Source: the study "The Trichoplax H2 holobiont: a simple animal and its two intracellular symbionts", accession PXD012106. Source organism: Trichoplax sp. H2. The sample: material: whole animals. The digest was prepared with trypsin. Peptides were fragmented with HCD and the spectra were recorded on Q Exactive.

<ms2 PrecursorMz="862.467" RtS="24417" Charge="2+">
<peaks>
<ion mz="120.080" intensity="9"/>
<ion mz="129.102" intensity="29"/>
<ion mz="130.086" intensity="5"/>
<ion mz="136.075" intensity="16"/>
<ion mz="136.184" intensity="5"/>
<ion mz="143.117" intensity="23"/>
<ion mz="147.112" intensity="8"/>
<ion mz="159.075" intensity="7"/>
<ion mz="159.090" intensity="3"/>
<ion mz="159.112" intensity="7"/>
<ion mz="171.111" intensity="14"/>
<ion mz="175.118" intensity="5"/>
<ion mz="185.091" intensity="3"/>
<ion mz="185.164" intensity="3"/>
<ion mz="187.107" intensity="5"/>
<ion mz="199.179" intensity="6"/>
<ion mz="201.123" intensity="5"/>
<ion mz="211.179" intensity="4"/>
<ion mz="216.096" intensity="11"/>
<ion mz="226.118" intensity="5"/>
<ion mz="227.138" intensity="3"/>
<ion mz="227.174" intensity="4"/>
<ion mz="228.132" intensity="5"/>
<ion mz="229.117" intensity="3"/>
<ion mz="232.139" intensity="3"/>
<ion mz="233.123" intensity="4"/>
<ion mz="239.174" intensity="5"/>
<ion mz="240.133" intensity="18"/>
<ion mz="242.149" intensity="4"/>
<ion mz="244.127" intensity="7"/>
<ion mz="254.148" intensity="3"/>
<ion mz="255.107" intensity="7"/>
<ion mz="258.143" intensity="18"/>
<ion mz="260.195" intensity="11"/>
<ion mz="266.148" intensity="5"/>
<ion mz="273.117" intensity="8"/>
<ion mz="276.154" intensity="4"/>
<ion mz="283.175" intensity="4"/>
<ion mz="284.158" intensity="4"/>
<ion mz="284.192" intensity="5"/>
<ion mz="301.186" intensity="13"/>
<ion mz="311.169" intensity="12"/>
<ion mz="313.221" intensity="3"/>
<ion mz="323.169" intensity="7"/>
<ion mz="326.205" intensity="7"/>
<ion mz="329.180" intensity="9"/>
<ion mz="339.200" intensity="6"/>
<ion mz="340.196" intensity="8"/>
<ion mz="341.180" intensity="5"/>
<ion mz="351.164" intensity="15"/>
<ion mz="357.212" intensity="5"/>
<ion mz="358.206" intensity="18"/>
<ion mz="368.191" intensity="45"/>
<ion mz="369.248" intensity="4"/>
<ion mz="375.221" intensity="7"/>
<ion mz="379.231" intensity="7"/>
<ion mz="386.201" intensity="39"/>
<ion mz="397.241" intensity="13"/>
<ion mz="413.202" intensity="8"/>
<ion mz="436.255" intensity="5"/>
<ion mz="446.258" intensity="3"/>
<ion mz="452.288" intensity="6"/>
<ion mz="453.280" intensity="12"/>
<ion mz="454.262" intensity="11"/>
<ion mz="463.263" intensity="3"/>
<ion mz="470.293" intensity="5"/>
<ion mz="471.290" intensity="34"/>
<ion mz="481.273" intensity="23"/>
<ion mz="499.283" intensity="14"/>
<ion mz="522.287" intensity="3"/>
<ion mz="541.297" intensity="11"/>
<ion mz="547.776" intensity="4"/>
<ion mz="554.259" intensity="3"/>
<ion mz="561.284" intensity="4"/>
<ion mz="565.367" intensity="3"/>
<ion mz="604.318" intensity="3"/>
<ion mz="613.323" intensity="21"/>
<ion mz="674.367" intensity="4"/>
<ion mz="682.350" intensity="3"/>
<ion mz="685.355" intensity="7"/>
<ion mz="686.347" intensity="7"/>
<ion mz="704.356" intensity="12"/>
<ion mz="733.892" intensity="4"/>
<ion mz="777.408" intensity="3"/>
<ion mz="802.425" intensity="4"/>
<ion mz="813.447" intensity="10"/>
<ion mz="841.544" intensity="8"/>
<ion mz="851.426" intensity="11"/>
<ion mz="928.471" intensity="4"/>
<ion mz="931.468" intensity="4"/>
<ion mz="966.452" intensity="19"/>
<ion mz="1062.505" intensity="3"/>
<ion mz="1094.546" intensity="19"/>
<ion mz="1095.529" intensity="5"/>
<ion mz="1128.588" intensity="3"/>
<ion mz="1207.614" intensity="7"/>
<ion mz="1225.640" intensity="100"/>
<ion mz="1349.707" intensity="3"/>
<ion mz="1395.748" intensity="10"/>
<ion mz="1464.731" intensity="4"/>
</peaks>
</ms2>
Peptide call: GLSAGIPSLDKYFDKL
Reliability: 99%
Lower-ranked matches: n/a
Modifications: none | Chemical formula: C80H126N18O24 | Monoisotopic mass: 1722.9192 Da | Matched intensity: 61% | Source protein: Tr-type G domain-containing protein (TRIADDRAFT_37398, B3RSP1) | Position in protein: 813-828 | Precursor neutral mass: 1722.919 Da | Order not shown by the fragments: G1-L2, S8-L9, K15-L16
Peak identities: {"120.080": "F immonium", "136.075": "Y immonium", "143.117": "a2", "159.075": "SA internal", "171.111": "b2", "185.091": "PS internal", "201.123": "LS internal", "216.096": "SAG internal", "229.117": "LD internal", "240.133": "b3-H2O", "242.149": "AGI internal", "244.127": "DK internal", "258.143": "b3", "260.195": "y2", "301.186": "a4", "311.169": "b4-H2O", "329.180": "b4", "339.200": "AGIP internal", "357.212": "y3-H2O", "358.206": "a5", "368.191": "b5-H2O", "375.221": "y3", "386.201": "b5", "413.202": "PSLD internal", "471.290": "a6", "481.273": "b6-H2O", "499.283": "b6", "522.287": "y4", "541.297": "PSLDK internal", "554.259": "DKYF internal", "604.318": "y10-H2O^2", "613.323": "y10^2", "685.355": "y5", "704.356": "PSLDKY internal", "733.892": "y13^2", "777.408": "y14^2", "813.447": "y6", "928.471": "y7", "1128.588": "y9", "1225.640": "y10", "1349.707": "b13", "1395.748": "y12", "1464.731": "b14"}